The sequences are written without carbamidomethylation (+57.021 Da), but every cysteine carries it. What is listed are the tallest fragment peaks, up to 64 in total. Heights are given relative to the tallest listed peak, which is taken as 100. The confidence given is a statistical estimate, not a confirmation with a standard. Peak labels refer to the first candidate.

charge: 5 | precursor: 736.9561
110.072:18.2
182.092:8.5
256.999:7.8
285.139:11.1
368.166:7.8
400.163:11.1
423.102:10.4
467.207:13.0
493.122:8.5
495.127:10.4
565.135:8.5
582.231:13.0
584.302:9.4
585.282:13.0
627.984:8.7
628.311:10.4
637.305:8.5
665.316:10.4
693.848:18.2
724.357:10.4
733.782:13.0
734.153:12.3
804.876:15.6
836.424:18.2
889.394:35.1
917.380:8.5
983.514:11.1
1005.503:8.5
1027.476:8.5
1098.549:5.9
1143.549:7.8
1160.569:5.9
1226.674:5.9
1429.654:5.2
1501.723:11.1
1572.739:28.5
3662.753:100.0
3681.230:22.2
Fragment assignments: Imm-H 110.07, b2-H2O 182.09, internal FHD 400.16, b4-NH3 467.21, b5-NH3 582.23, b15+++ 585.28, y11-H2O++ 628.31, y11++ 637.31, y12++ 693.85, b14-NH3++ 804.88, y15++ 836.42, y8 889.39, y13 1501.72, y14 1572.74
Ranking:
* QAFHDASFM(+15.99)LRPAHQQQVADILRDPEASENDK | 0.60
* other | 0.40

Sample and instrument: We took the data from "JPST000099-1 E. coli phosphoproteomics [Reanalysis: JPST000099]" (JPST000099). Biological source: Escherichia coli. The sample: extract: phosphopeptide enrichment. Protein cleavage by trypsin. MS used: TripleTOF 5600.